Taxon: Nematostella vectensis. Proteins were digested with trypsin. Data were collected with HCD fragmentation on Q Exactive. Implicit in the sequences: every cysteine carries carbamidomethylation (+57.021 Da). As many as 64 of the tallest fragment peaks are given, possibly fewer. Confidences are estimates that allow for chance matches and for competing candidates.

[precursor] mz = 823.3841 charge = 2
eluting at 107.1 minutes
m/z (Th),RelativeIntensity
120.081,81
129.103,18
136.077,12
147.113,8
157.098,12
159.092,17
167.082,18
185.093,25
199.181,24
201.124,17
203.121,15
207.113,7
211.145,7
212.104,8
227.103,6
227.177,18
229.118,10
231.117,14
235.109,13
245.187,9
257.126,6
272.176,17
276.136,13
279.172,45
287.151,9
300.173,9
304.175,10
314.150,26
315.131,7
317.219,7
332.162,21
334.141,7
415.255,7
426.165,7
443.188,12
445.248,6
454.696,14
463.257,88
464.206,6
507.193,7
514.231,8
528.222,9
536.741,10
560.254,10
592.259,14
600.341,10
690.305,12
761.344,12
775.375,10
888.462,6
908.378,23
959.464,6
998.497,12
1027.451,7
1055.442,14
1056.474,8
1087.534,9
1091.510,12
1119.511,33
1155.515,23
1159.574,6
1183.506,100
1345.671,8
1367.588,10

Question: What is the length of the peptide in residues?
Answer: 13 residues long.

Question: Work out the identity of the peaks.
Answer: 279.172 is y2 +FL, 463.257 is y4 +PS, 304.175 is b2 +FR, 464.206 is b3 +C, 690.305 is b5 +PE, 761.344 is b6 +A, 908.378 is b7 +M(+15.99), 454.696 is b7++, 1055.442 is b8 +F, 528.222 is b8++, 1183.506 is b9 +Q, 592.259 is b9++, 1367.588 is b11 +PS, 445.248 is y4-H2O, 287.151 is b2-NH3, 1119.511 is b9-CH4SO, 1027.451 is a8, 1155.515 is a9, 157.098 is internal PS-CO, 167.082 is internal PS-H2O, 185.093 is internal PS, 207.113 is internal SF-CO, 227.103 is internal PE, 235.109 is internal SF, 276.136 is internal FQ, 314.150 is internal PSF-H2O, 332.162 is internal PSF, 120.081 is imm. F

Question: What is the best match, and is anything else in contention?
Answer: FRCPEAM(+15.99)FQPSFL
Conf.: 0.99

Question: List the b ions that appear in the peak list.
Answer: b2, b3, b5, b6, b7, b8, b9 and b11.

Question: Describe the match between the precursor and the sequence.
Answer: Computed m/z 823.3787, giving +6.5 ppm error.

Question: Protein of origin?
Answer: Uncharacterized protein (NEMVEDRAFT_v1g188243, A7SCN8), residues 256 to 268 (other genes whose proteins hold it: 4).

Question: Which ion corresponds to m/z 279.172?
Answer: The peak at m/z 279.172 is y2: the last 2 residues (FL), charge 1+.